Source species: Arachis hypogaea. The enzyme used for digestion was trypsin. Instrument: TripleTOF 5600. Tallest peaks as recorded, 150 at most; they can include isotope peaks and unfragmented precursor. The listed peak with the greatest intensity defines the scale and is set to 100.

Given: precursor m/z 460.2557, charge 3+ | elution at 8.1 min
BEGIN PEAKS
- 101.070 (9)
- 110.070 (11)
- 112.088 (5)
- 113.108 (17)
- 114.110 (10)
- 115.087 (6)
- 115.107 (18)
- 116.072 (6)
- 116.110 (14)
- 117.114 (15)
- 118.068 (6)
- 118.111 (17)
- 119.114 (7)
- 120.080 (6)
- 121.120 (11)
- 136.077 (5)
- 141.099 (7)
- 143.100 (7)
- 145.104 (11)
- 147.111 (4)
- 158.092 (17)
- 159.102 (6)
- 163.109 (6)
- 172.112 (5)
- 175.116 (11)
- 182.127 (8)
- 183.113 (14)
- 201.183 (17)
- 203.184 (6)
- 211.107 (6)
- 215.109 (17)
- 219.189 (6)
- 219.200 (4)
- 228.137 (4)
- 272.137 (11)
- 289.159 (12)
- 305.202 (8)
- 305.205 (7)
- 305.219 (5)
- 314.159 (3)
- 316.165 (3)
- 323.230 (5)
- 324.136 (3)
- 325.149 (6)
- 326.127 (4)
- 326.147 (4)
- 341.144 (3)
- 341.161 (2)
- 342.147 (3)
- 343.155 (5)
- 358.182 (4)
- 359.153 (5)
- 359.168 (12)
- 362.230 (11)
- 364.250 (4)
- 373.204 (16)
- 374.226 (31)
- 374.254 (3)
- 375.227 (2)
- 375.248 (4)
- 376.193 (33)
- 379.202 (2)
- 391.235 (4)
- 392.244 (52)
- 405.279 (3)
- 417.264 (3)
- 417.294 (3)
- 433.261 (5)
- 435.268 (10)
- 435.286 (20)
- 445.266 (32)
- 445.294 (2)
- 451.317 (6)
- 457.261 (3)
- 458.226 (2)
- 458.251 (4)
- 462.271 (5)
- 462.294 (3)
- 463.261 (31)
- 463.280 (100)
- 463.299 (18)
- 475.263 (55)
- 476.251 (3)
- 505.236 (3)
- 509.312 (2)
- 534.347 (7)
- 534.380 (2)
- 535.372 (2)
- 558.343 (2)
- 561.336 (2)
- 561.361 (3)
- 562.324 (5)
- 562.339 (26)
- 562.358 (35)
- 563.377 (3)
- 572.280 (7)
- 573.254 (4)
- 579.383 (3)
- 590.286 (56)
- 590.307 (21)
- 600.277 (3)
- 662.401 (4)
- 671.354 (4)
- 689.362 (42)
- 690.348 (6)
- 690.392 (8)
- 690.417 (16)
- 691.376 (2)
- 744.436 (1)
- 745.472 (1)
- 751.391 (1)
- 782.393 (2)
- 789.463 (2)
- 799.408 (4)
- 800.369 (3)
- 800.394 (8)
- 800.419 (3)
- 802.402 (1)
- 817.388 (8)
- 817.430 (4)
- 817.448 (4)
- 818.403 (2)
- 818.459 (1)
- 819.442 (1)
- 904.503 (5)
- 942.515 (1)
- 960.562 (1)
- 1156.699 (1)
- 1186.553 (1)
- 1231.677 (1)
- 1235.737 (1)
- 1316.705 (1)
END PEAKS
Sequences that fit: {"[iTRAQ8plex]-SAVQVDVSGGR": "99%"}
Molecular formula: C50[13C]7H99N18[15N]O20 | Share of listed intensity explained: 58% | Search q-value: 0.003 | Specificity: one end was not made by the enzyme | Order not shown by the fragments: none
Labelled peaks: 101.070 (immonium Q); 112.088 (immonium R-NH3); 113.108 (reporter); 114.110 (reporter); 115.107 (reporter); 116.110 (reporter); 117.114 (reporter); 118.111 (reporter); 119.114 (reporter); 121.120 (reporter); 158.092 (y(1)-NH3); 175.116 (y(1)); 215.109 (y(2)-NH3); 272.137 (y(3)-NH3); 289.159 (y(3)); 358.182 (y(4)-H2O); 359.153 (int(DVSG)); 359.168 (y(4)-NH3); 364.250 (a(1)); 376.193 (y(4)); 392.244 (b(1)); 435.286 (a(2)); 445.266 (b(2)-H2O); 457.261 (y(5)-H2O); 463.280 (b(2)); 475.263 (y(5)); 534.347 (a(3)); 562.358 (b(3)); 572.280 (y(6)-H2O); 573.254 (y(6)-NH3); 590.286 (y(6)); 671.354 (y(7)-H2O); 689.362 (y(7)); 690.417 (b(4)); 789.463 (b(5)); 799.408 (y(8)-H2O); 800.394 (y(8)-NH3); 817.430 (y(8)); 904.503 (b(6))